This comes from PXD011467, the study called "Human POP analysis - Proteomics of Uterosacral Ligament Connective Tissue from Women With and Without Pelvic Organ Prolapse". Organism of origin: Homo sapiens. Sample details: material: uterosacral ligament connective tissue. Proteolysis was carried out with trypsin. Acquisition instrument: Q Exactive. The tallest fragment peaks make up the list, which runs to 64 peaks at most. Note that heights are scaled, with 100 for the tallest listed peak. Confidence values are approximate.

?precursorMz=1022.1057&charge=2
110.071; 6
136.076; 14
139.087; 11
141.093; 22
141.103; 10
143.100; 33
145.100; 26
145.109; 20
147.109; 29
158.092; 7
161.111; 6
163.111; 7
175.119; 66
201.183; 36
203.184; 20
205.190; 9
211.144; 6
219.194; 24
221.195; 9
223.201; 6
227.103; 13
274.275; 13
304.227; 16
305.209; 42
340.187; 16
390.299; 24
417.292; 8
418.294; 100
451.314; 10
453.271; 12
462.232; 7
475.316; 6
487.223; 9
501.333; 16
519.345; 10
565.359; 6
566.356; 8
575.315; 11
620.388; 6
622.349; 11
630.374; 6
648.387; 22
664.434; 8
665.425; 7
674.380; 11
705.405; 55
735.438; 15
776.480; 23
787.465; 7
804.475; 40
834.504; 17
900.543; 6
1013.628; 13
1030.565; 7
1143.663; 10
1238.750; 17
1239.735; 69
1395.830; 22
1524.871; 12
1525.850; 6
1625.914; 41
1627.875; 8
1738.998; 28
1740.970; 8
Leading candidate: (itraq8)-ITEGVPQ(deam)LLIVLTADR (confidence 98%)
Elemental formula: C85[13C]7H159N22[15N]O28 | Precursor error: +1.9 ppm | Intensity explained: 57% | Bond coverage: 12 of 15 | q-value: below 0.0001 | Protein's organism: Homo sapiens | Precursor neutral mass: 2042.197 Da | Stretches of unproven order: P6-Q7, T13-D15
Interpreted peaks:
| m/z | ion |
|---|---|
| 418.29 | b1 |
| 1239.74 | y11 |
| 175.12 | y1 |
| 705.41 | b4 |
| 1625.91 | y15 |
| 804.48 | b5 |
| 390.30 | a1 |
| 776.48 | a5 |
| 1395.83 | y13 |
| 648.39 | b3 |
| 1238.75 | b9-18 |
| 501.33 | b2-18 |
| 340.19 | int(PQ(deam)L) |
| 1013.63 | y9 |
| 227.10 | int(PQ(deam)) |
| 1524.87 | y14 |
| 453.27 | int(PQ(deam)LL) |
| 575.32 | y5 |
| 674.38 | y6 |
| 519.35 | b2 |
| 1143.66 | b8 |
| 566.36 | int(PQ(deam)LLI) |
| 158.09 | y1-17 |
| 787.47 | y7 |
| 462.23 | y4 |
| 665.43 | int(PQ(deam)LLIV) |
| 1030.57 | b7 |
| 620.39 | a3 |
| 900.54 | y8 |
| 630.37 | b3-18 |